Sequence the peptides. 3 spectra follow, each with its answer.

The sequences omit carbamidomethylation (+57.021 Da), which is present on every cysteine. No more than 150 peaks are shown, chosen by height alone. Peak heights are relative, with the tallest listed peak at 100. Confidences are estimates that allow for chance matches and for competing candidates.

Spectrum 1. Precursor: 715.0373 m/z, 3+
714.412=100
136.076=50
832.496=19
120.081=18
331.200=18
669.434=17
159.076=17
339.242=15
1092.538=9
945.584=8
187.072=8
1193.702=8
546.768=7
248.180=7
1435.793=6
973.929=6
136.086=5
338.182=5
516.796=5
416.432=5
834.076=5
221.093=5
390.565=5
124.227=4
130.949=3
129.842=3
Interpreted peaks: imm(F) at 120.08, imm(Y) at 136.08, a2 at 159.08, b2 at 187.07, YG internal at 221.09, y3 at 331.20, PLK internal at 339.24, y6 at 669.43, y7 at 832.50, y8 at 945.58, y10 at 1193.70
Candidate: N(deam)AYGSDVIETFIYPLKPSK, probability 90%
Theoretical neutral mass: 2142.0885 Da; Precursor error: +0.7 ppm; Share of listed intensity explained: 51%; Source protein: Neural/ectodermal development factor IMP-L2-like (LOC113505608, A0A7E5WV81)

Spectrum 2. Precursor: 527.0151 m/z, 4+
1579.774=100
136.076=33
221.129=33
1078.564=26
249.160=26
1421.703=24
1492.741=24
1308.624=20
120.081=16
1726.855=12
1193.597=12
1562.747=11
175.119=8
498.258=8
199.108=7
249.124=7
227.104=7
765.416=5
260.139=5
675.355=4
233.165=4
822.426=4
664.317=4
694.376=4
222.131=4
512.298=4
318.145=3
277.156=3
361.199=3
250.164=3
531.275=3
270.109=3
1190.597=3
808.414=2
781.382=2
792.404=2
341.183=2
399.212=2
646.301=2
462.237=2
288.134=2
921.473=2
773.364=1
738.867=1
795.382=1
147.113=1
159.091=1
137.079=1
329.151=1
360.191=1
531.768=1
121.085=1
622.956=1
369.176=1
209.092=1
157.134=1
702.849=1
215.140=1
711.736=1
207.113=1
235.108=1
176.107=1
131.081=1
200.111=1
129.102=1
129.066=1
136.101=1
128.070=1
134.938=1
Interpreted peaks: imm(F) at 120.08, imm(F) 13C at 121.09, imm(Y) at 136.08, imm(Y) 13C at 137.08, imm(W) at 159.09, y1 at 175.12, FS-CO internal at 207.11, IT internal at 215.14, TF-CO internal at 221.13, TF-CO internal 13C at 222.13, FS internal at 235.11, TF internal at 249.12, a2 at 249.16, a2 13C at 250.16, b2 at 277.16, y8^3 at 360.19, y2 at 361.20, y3 at 498.26, y8-NH3^2 at 531.28, y10-NH3^2 at 646.30, y5 at 694.38, y11-NH3^2 at 702.85, y13-H2O^2 at 781.38, b14-NH3^2 at 795.38, y6 at 808.41, y8 at 1078.56, y9 at 1193.60, y10 at 1308.62, y11 at 1421.70, y12 at 1492.74, y13-NH3 at 1562.75, y13 at 1579.77, y14 at 1726.86
Candidate: YITFSAIDDNRNPVHWR selected as M+1, probability 99%
Theoretical neutral mass: 2103.0286 Da; Share of listed intensity explained: 83%; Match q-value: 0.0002; Source protein: Uncharacterized protein LOC113496988 (LOC113496988, A0A7E5VVB0)

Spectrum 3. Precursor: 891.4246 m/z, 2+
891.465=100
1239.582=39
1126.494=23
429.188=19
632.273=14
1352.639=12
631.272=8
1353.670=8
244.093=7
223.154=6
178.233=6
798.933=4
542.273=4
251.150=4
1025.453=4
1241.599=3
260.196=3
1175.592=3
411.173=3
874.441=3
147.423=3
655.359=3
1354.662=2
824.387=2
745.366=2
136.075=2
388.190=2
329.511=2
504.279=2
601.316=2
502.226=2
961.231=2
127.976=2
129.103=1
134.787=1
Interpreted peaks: imm(Y) at 136.08, HI-CO internal at 223.15, HI internal at 251.15, b3-H2O at 411.17, b3 at 429.19, b4 at 542.27, b5 at 655.36, y12^2 at 745.37, y8 at 1025.45, y9 at 1126.49, y10 at 1239.58
Candidate: YQHIITNSFVECNR selected as M+1, probability 90%
Theoretical neutral mass: 1779.8363 Da; Share of listed intensity explained: 36%; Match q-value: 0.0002

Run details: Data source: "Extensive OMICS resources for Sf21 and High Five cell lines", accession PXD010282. Organisms in this study: Spodoptera frugiperda and Trichoplusia ni. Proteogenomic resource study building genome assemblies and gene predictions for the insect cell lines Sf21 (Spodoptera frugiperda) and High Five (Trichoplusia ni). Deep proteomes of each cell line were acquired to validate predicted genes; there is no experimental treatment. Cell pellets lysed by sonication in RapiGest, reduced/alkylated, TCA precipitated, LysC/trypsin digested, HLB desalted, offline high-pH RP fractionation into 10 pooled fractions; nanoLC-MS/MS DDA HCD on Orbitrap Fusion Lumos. The proteins had been digested by trypsin. The software merged each recognised isotope cluster into one peak at charge 1.